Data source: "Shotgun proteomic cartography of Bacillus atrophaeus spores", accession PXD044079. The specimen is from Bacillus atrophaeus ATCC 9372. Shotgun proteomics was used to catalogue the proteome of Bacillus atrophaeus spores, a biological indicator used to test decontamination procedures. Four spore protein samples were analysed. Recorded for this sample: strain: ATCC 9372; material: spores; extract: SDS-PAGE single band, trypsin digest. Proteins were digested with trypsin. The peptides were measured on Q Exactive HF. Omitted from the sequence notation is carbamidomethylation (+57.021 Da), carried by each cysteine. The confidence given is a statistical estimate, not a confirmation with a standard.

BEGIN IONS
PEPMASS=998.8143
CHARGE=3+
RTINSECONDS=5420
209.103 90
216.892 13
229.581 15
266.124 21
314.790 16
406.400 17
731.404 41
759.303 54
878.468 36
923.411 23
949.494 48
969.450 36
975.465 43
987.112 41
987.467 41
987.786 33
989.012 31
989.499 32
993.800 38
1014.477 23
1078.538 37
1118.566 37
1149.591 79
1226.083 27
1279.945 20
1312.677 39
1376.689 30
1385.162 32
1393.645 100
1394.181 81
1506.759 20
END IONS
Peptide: AHGYDTNPIGGYDKENIAEAFGLEKER, probability 90%
Calculated monoisotopic mass: 2993.4155 Da | Precursor error: +1.8 ppm | Share of listed intensity explained: 55% | Bond coverage: 9 of 26 | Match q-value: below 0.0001 | From protein: Dehydrogenase (BATR1942_00615, A0ABM5LTB2) | Species: Bacillus atrophaeus | Observed mass: 2993.421 Da | Stretches of unproven order: A1-H2, Y4-N7, P8-I9, G10-I17, G22-R27
Annotation:
b2 209.103
b3 266.124
y6 731.404
b7 759.303
y7 878.468
b17²⁺ 923.411
y8 949.494
b9 969.450
b19-H2O²⁺ 1014.477
y9 1078.538
y20²⁺ 1118.566
y10 1149.591
y25-NH3²⁺ 1385.162
y25²⁺ 1393.645